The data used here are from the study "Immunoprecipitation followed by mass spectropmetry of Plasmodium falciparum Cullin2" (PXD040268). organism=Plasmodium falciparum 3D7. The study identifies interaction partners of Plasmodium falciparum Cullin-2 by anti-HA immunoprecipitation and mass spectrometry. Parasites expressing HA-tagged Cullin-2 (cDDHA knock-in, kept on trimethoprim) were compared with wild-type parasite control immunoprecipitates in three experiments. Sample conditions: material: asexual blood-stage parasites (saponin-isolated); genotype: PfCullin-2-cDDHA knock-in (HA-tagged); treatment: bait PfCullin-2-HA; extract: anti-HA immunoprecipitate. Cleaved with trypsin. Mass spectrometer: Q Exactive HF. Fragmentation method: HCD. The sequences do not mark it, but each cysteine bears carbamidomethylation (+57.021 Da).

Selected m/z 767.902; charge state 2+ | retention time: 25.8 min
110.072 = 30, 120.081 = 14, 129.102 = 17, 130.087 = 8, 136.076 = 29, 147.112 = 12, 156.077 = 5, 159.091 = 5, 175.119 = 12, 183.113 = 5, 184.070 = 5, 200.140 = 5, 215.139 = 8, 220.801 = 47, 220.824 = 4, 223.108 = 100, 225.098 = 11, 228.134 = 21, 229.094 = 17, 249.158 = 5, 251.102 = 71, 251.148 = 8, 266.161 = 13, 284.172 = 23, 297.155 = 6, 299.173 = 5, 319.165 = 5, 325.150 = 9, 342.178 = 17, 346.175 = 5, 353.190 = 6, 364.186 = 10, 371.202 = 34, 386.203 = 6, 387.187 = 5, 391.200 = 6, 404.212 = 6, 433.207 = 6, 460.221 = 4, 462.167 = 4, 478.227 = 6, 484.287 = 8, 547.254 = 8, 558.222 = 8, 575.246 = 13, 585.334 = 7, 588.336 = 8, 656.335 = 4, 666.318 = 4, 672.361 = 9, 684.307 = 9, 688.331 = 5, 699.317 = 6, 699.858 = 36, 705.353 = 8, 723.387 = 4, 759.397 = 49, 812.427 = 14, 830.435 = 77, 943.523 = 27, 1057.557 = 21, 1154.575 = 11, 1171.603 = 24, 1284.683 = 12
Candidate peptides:
#1 SYLNNLASSTLSHK: fairly high, 90%
Chemical formula: C66H107N19O23
Calculated mass: 1533.7787 Da
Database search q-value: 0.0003
From protein: Karyopherin beta (PF3D7_0524000, Q8I3M5)
Protein positions: 1096-1109
Taxon: Plasmodium falciparum
Observed mass: 1533.789 Da
Annotation: 110.072 (H immonium), 129.102 (y_1-H2O), 130.087 (y_1-NH3), 136.076 (Y immonium), 147.112 (y_1), 200.140 (internal LN-CO), 215.139 (internal TL), 223.108 (a_2), 225.098 (internal SH), 228.134 (internal LN), 229.094 (internal NN), 251.102 (b_2), 266.161 (y_2-H2O), 284.172 (y_2), 342.178 (internal LNN), 346.175 (b_3-H2O), 353.190 (y_3-H2O), 364.186 (b_3), 371.202 (y_3), 386.203 (internal NLAS), 391.200 (internal YLN), 460.221 (b_4-H2O), 478.227 (b_4), 484.287 (y_4), 575.246 (b_5-NH3), 585.334 (y_5), 672.361 (y_6), 688.331 (b_6-NH3), 705.353 (b_6), 759.397 (y_7), 812.427 (y_8-H2O), 830.435 (y_8), 943.523 (y_9), 1057.557 (y_10), 1154.575 (y_11-NH3), 1171.603 (y_11), 1284.683 (y_12)